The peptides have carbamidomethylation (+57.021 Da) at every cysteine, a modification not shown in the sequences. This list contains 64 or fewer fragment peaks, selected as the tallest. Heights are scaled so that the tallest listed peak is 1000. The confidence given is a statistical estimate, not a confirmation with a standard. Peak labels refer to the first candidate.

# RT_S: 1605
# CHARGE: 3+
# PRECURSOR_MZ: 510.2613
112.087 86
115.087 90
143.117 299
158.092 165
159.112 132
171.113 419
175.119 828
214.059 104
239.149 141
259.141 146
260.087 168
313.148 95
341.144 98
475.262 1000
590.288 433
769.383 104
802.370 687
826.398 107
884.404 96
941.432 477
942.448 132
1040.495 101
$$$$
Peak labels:
- 112.087: immonium R-NH3
- 143.117: a2
- 158.092: y1-NH3
- 171.113: b2
- 175.119: y1
- 259.141: y2-NH3
- 260.087: int(GDS)
- 475.262: y4
- 590.288: y5
- 802.370: y7
Proposed peptide: IGDSVVRPDDAQTR 0.90
Calculated monoisotopic mass: 1527.7641 Da
Backbone bonds with an ion: 5 of 13
Observed mass: 1527.762 Da

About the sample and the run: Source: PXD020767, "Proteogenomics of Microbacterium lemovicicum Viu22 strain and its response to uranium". The sample material stems from Microbacterium sp. LEw-1055. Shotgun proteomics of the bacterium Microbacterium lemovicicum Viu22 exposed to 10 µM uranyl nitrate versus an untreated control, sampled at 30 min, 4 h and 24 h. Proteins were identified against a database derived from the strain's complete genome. Recorded for this sample: strain: Viu22. Digestion enzyme: trypsin. Acquired on Q Exactive HF.